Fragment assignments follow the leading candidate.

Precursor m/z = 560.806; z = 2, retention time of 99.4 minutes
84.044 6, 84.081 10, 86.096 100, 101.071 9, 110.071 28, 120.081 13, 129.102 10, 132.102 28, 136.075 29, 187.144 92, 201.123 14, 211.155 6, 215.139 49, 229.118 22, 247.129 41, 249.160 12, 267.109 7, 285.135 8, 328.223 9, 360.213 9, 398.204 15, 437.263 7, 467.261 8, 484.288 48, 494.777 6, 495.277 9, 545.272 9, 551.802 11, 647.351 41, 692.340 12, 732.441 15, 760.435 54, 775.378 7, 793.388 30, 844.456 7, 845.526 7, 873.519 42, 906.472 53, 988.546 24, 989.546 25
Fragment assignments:
* 132.102 = y(1)
* 398.204 = y(3)
* 545.272 = y(4)
* 692.340 = y(5)
* 793.388 = y(6)
* 906.472 = y(7)
* 215.139 = b(2)
* 328.223 = b(3)
* 775.378 = y(6)-H2O
* 187.144 = a(2)
* 551.802 = p-H2O²⁺
* 267.109 = internal-HE
* 285.135 = internal-FH
* 84.044 = imm(E-H2O)
* 86.096 = imm(L/I)
* 110.071 = imm(H)
* 120.081 = imm(F)
Proposed peptide: TLLTFFHEL - 99%
Mods: none; Matched intensity: 51%; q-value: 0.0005; Source protein: Fanconi anemia group I protein (FANCI, Q9NVI1); Location: 1140-1148; Measured neutral mass: 1119.597 Da

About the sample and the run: Species: Homo sapiens. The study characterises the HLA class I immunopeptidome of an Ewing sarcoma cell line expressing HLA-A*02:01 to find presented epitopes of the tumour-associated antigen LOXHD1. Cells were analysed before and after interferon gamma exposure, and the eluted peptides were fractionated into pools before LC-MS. Sample conditions: run type: fraction series; strain: SK-N-MC expressing HLA-A*02:01; material: cells; health: Ewing sarcoma; treatment: interferon gamma; dose: 100 IU/mL; time: 24 h; extract: HLA class I peptides (bb7.2 immunoprecipitation); fraction: 10. The workflow contained no protease digestion step. Run on Orbitrap Fusion, fragmented with HCD.